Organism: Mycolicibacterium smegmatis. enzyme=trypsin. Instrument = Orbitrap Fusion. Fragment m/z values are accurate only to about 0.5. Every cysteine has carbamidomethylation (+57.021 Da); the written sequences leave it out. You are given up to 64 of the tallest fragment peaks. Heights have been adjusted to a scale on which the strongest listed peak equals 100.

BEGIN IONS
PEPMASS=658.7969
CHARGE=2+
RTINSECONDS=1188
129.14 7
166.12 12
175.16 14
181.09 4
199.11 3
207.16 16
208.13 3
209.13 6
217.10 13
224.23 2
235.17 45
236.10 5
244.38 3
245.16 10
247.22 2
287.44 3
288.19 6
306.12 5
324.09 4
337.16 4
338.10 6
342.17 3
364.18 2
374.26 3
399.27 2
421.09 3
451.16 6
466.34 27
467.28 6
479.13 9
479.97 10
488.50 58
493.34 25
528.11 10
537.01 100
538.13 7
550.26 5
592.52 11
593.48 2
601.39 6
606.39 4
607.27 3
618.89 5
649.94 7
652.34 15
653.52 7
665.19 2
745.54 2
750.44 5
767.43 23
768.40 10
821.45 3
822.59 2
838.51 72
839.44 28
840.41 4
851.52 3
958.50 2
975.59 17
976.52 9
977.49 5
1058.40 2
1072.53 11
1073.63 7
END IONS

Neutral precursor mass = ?
1315.579 Da; that is (m/z − 1.00728) times 2.

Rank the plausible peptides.
DEPHADADKYR [99%]

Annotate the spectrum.
y9^2 at 537.01, y7 at 838.51, y8^2 at 488.50, y7 isotope at 839.44, y3 at 466.34, y6 at 767.43, y8 at 975.59, y5 at 652.34, y1 at 175.16, a2 at 217.10, y9 at 1072.53, y10-H2O^2 at 592.52, b2 at 245.16, y6 isotope at 768.40, y8 isotope at 976.52, b4 at 479.13, y5 isotope at 653.52, y9 isotope at 1073.63, precursor-H2O^2 at 649.94, y10^2 at 601.39, a4 at 451.16, y2 at 338.10, y3 isotope at 467.28, y6-NH3 at 750.44, b5 at 550.26, b3-H2O at 324.09, y7-NH3 at 821.45, b8 at 851.52, b3 at 342.17, b6 at 665.19, y8-NH3 at 958.50, y7-NH3 isotope at 822.59

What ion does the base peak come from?
The peak at m/z 537.01 is y9^2: the last 9 residues (PHADADKYR), charge 2+.

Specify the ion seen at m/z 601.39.
m/z 601.39, ion y10^2, the last 10 residues (EPHADADKYR), charge 2+.

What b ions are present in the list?
b2, b3, b4, b5, b6 and b8.